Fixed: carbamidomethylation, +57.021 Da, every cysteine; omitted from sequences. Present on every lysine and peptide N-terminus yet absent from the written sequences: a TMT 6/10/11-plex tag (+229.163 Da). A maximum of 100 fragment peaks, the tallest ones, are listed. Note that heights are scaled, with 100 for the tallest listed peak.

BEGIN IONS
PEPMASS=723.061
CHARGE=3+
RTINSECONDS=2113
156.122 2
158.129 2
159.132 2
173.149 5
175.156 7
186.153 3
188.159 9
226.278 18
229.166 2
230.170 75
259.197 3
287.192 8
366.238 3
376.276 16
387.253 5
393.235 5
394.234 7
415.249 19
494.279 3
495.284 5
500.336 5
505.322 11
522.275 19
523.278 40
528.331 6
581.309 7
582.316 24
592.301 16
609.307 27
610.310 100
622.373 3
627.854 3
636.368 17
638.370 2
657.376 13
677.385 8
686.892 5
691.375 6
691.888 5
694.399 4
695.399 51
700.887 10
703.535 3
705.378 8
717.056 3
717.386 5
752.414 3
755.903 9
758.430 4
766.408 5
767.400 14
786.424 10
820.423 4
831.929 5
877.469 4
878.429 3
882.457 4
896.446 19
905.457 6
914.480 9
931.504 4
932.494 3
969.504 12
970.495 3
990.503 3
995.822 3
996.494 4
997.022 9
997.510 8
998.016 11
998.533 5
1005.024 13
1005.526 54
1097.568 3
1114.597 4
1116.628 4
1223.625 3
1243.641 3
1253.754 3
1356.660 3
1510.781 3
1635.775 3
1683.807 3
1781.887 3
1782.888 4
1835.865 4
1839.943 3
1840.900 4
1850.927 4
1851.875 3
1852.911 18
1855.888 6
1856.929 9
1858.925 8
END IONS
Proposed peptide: GQIEEQKEMMEK
How sure: firm, 99%
Alternatives: none in contention
Calculated mass: 2166.1633 Da
Cleavages seen: 11 of 11
Species: Homo sapiens
Observed mass: 2166.161 Da
Stretches of unproven order: none
Fragment ions:
| m/z | ion |
|---|---|
| 230.170 | whole tag |
| 259.197 | a1 |
| 287.192 | b1 |
| 376.276 | y1 |
| 387.253 | a2 |
| 415.249 | b2 |
| 500.336 | a3 |
| 505.322 | y2 |
| 528.331 | b3 |
| 627.854 | b7-NH3++ |
| 636.368 | y3 |
| 657.376 | b4 |
| 691.375 | y7++ |
| 691.888 | b8-H2O++ |
| 700.887 | b8++ |
| 717.056 | precursor-H2O+++ |
| 717.386 | precursor-NH3+++ |
| 755.903 | y8++ |
| 766.408 | b9++ |
| 767.400 | y4 |
| 786.424 | b5 |
| 820.423 | y9++ |
| 831.929 | b10++ |
| 878.429 | y5-H2O |
| 896.446 | y5 |
| 914.480 | b6 |
| 932.494 | y11-NH3++ |
| 1510.781 | y8 |

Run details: In terms of species, the sample is from Homo sapiens. Sample details: strain: SaOS-2; material: osteosarcoma cells; tmt mix: MST4 overexpression and empty vector control, three replicates each. Digestion protease: trypsin. The peptide ions were fragmented by HCD; the mass spectrometer was Orbitrap Fusion.